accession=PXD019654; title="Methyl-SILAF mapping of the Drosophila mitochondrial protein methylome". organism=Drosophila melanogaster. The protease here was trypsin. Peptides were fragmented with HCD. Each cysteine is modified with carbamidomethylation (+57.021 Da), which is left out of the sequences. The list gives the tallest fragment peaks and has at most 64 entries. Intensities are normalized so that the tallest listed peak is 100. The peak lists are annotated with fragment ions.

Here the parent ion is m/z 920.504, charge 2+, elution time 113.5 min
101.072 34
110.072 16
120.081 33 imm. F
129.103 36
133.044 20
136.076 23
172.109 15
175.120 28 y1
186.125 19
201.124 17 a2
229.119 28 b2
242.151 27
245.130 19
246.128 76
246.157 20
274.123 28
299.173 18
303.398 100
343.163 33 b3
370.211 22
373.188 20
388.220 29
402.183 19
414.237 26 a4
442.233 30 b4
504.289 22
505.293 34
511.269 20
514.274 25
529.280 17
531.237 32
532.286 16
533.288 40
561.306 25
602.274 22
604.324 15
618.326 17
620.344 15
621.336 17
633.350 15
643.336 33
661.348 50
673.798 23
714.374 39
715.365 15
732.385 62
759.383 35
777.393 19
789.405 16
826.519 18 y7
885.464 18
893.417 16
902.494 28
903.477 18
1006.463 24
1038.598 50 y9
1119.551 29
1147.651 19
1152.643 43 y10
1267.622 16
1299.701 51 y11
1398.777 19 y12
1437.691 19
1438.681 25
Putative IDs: {"LDNVVFNPDAIIEKPR": "99%"}
PTMs: none | Formula: C83H134N22O25 | Matched intensity: 21% | Measured neutral mass: 1838.993 Da | Residues whose order the peaks leave open: L1-D2, P8-D9, A10-P15